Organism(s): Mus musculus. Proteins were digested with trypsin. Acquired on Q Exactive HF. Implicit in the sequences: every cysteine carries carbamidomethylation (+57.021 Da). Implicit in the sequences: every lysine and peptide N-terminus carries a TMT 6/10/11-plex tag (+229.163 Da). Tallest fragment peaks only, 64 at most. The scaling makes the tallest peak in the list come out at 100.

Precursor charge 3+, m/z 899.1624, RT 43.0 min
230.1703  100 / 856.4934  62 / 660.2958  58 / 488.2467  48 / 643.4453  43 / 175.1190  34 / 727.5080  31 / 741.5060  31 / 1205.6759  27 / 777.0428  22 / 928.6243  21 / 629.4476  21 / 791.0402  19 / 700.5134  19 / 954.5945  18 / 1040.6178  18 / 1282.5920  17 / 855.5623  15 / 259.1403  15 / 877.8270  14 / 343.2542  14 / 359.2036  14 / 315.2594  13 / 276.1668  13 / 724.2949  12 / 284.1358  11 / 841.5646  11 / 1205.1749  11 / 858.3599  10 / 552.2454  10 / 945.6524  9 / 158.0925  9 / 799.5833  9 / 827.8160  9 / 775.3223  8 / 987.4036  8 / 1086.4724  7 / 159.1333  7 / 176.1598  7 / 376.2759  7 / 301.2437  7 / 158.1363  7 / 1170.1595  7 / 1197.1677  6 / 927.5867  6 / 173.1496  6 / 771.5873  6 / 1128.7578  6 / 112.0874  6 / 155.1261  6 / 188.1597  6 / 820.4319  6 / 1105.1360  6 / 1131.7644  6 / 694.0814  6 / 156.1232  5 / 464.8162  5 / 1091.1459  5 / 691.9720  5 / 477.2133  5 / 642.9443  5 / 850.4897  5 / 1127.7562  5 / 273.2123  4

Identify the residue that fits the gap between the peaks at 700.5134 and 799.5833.
The difference is 99.0699, which corresponds to valine (V), residue mass 99.0684.

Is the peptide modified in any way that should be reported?
Yes, namely oxidation on M10 and oxidation on M15.

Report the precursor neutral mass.
2694.465 Da, where the mass equals 3 times (m/z − 1.00728).

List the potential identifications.
IKVEKPVVEM[Oxidation]DGDEM[Oxidation]TR [firm]

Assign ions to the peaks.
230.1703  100 tag ion / 856.4934  62 ? / 660.2958  58 y6-CH4SO / 488.2467  48 y4-CH4SO / 643.4453  43 b5^2 / 175.1190  34 y1 / 727.5080  31 ? / 741.5060  31 b7^2 / 1205.6759  27 ? / 777.0428  22 ? / 928.6243  21 b4 / 629.4476  21 ? / 791.0402  19 b8^2 / 700.5134  19 b2 / 954.5945  18 ? / 1040.6178  18 ? / 1282.5920  17 ? / 855.5623  15 b9^2 / 259.1403  15 y2-NH3 / 877.8270  14 precursor-CH4SO^3 / 343.2542  14 b1 / 359.2036  14 y3-CH4SO / 315.2594  13 a1 / 276.1668  13 y2 / 724.2949  12 y6 / 284.1358  11 ? / 841.5646  11 ? / 1205.1749  11 ? / 858.3599  10 ? / 552.2454  10 y4 / 945.6524  9 ? / 158.0925  9 y1-NH3 / 799.5833  9 b3 / 827.8160  9 ? / 775.3223  8 y7-CH4SO / 987.4036  8 ? / 1086.4724  7 ? / 159.1333  7 ? / 176.1598  7 ? / 376.2759  7 ? / 301.2437  7 ? / 158.1363  7 ? / 1170.1595  7 ? / 1197.1677  6 ? / 927.5867  6 ? / 173.1496  6 ? / 771.5873  6 a3 / 1128.7578  6 ? / 112.0874  6 immonium R-NH3 / 155.1261  6 ? / 188.1597  6 ? / 820.4319  6 ? / 1105.1360  6 ? / 1131.7644  6 ? / 694.0814  6 ? / 156.1232  5 ? / 464.8162  5 b4^2 / 1091.1459  5 ? / 691.9720  5 b6^2 / 477.2133  5 ? / 642.9443  5 ? / 850.4897  5 ? / 1127.7562  5 ? / 273.2123  4 ?

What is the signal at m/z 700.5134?
Peak at m/z 700.5134, assigned b2: the first 2 residues (IK), charge 1+.

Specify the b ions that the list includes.
b1, b2, b3, b4, b5, b6, b7, b8 and b9.

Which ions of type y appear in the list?
y1, y2, y4 and y6.

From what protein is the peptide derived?
Isocitrate dehydrogenase [NADP], mitochondrial (Idh2, P54071), residues 44 to 60.